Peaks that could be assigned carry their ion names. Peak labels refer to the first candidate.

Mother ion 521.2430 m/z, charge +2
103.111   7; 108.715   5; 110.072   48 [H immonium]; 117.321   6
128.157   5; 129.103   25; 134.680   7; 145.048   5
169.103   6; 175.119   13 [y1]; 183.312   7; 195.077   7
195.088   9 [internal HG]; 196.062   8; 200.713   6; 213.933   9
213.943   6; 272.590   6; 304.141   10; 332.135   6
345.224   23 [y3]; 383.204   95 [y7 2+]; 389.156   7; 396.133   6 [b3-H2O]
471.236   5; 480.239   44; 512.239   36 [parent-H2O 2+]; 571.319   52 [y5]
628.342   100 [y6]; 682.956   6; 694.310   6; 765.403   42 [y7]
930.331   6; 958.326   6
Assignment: EM(ox)HGPEGLR - very strong, 99%
Mods: oxidation on M2 | Chemical formula: C42H68N14O15S | Calculated mass: 1040.4709 Da | Matched intensity: 67% | Cleavages seen: 5 of 8 | Protein match: Alpha-2-macroglobulin (A2M, P01023) | Residues: 696-704 | Termini: one end was not made by the enzyme | Residues the ladder does not order: E1-M2, P5-E6, G7-L8

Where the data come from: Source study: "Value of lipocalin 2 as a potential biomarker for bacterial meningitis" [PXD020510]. Species sampled: Homo sapiens. Conditions of this sample: material: cerebrospinal fluid. Protein digestion was performed with trypsin. Analysis was carried out on Q Exactive HF.